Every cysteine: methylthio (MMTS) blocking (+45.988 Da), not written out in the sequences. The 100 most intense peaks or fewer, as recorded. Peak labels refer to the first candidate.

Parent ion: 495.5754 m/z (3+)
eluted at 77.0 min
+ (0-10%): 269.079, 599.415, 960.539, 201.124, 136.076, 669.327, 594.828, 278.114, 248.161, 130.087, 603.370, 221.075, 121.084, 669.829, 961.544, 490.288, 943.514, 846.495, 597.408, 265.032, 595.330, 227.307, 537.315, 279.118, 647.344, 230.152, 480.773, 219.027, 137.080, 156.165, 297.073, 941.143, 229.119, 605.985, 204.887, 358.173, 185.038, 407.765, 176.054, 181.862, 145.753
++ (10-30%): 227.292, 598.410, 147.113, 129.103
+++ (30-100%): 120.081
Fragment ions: 120.081 (Imm-F), 121.084 (Imm-F iso1), 129.103 (y(1)-H2O), 130.087 (y(1)-NH3), 147.113 (y(1)), 201.124 (int. DI-CO), 229.119 (int. DI), 230.152 (y(2)-H2O), 248.161 (y(2)), 265.032 (int. CD), 269.079 (a(2)), 297.073 (b(2)), 358.173 (int. NDK), 480.773 (y(8)++), 490.288 (y(4)), 537.315 (y(9)++), 594.828 (y(10)++), 595.330 (y(10)++ iso1), 603.370 (y(5)), 669.327 (y(11)++), 669.829 (y(11)++ iso1), 846.495 (y(7)), 943.514 (y(8)-NH3), 960.539 (y(8)), 961.544 (y(8) iso1)
Best candidate: FCDINDKLELTK
Posterior probability: 99%
Molecular formula: C64H105N15O21S2
Error: -0.5 ppm
Bond coverage: 9 of 11
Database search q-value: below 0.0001
Precursor neutral mass: 1483.704 Da
Residues whose order the peaks leave open: D6-K7, E9-L10

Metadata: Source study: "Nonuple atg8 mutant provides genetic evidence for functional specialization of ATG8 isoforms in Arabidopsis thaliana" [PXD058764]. This one is from Arabidopsis thaliana. Recorded for this sample: strain: Col-0; material: seedlings, 7-day-old; extract: streptavidin pull-down of biotinylated proteins, on-bead trypsin digest. enzyme=trypsin. MS2 spectra: HCD, acquired on Orbitrap Exploris 480.